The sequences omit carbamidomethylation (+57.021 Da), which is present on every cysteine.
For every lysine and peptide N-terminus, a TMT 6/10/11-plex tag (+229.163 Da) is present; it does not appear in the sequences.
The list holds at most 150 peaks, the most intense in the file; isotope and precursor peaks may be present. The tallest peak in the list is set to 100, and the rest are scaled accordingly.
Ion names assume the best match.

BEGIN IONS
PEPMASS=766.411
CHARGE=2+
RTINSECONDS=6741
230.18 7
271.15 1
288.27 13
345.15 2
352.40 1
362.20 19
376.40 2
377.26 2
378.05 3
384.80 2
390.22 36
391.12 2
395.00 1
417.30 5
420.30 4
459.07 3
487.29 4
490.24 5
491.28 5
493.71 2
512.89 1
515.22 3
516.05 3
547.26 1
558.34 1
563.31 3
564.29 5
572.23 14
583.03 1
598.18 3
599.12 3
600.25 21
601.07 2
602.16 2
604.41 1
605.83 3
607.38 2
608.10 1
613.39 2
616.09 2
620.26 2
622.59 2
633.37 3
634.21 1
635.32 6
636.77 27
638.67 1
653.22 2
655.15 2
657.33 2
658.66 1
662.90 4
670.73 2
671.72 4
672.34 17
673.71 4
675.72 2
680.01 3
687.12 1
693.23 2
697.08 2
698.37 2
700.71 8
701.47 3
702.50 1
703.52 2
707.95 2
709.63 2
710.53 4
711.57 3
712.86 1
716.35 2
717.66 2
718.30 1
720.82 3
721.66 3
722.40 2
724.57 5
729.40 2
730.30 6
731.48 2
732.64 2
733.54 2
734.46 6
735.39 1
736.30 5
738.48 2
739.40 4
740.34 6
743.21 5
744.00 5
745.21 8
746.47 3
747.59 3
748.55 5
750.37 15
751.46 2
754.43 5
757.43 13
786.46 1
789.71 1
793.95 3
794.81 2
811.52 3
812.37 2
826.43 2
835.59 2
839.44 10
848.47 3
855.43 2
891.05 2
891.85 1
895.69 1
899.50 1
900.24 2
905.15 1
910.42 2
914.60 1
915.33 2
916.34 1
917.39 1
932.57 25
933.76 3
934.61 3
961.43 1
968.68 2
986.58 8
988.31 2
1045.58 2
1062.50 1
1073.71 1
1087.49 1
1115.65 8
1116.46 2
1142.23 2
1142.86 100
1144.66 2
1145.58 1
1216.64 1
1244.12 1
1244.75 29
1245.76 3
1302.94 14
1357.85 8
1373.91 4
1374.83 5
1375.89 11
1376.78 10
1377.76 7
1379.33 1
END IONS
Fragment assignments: y(2) +LR at 288.27, y(3) +E at 417.30, y(8) at 932.57, y(10) +PL at 1142.86, b(1) +C at 390.22, b(2) +P at 487.29, b(3) +L at 600.25, b(6) +PAA at 839.44, b(7) +F at 986.58, b(8) +E at 1115.65, b(9) +E at 1244.75, b(10) +L at 1357.85, y(6)-H2O at 746.47, b(5)-H2O at 750.37, a(1) at 362.20, a(3) or y(10)++ at 572.23, p-H2O++ at 757.43, b(1) M+1 at 391.12, b(3) M+1 at 601.07, b(5)-H2O M+1 at 751.46, y(8) M+1 at 933.76, b(8) M+1 at 1116.46, b(9) M+1 at 1245.76
ID: CPLPAAFEELR (confidence 99%)
Elemental formula: C66[13C]4H111N16[15N]O19S
Calculated monoisotopic mass: 1530.8067 Da
Intensity explained: 47%
Bonds covered: 8 of 10
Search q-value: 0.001
Protein: Uncharacterized protein (PAPYR_6161, A0ABQ8UHC3)
Protein positions: 104-114
Protein's organism: Paratrimastix pyriformis
Neutral mass: 1530.807 Da
Order not fixed by the main ion series: P4-A6

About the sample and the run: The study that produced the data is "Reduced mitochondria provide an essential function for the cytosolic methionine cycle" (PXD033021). Taxon: Paratrimastix pyriformis. Conditions of this sample: material: cells; tmt channels: differential centrifugation subcellular fractions (LOPIT). Cleavage enzyme: trypsin. Measured on Orbitrap Fusion (CID). Fragment masses are of low resolution, good to about 0.5 m/z.